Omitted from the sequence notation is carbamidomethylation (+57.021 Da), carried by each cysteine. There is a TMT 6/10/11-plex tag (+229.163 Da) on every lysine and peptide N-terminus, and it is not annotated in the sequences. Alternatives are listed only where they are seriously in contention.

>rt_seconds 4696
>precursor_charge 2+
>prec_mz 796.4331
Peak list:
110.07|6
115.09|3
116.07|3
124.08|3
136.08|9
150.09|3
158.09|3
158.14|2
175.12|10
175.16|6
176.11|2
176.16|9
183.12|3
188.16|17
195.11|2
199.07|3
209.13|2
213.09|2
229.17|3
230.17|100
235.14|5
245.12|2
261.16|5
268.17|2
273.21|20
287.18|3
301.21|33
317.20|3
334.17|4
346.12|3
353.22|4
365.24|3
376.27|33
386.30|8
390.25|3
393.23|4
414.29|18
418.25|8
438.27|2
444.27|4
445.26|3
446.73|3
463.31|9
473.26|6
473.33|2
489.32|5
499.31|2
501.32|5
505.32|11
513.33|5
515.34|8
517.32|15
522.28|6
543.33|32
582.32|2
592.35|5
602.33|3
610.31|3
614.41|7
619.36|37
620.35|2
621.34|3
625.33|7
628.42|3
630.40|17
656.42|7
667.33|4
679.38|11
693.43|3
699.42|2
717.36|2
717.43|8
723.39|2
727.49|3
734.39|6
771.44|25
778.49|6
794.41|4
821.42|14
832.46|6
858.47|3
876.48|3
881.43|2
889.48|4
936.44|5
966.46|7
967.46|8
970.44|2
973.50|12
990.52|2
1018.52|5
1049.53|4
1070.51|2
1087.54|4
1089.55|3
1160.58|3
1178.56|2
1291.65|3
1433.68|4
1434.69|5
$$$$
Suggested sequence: ALELDSN[Deamidated]NEK
Estimated probability: 99%
Modified residues: deamidation on N7
Elemental formula: C62[13C]8H116N14[15N]2O25
Monoisotopic mass: 1590.8507 Da
Error: +0.6 ppm
Intensity explained: 53%
Observed mass: 1590.852 Da
Residues whose order the peaks leave open: none
Peak annotations:
230.17 → cleaved tag
273.21 → a1
301.21 → b1
376.27 → y1
386.30 → a2
414.29 → b2
505.32 → y2
515.34 → a3
543.33 → b3
602.33 → y3-NH3
619.36 → y3
628.42 → a4
656.42 → b4
717.36 → y4-NH3
734.39 → y4
771.44 → b5
821.42 → y5
858.47 → b6
936.44 → y6
973.50 → b7
1049.53 → y7
1070.51 → b8-NH3
1087.54 → b8
1178.56 → y8
1291.65 → y9

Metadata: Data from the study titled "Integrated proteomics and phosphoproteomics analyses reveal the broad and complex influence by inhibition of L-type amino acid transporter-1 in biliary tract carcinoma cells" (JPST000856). Sample: Homo sapiens. The sample: strain: KKU-213; material: biliary tract cancer cells; extract: whole proteome. Digestion protease: trypsin. The mass spectrometer was Q Exactive.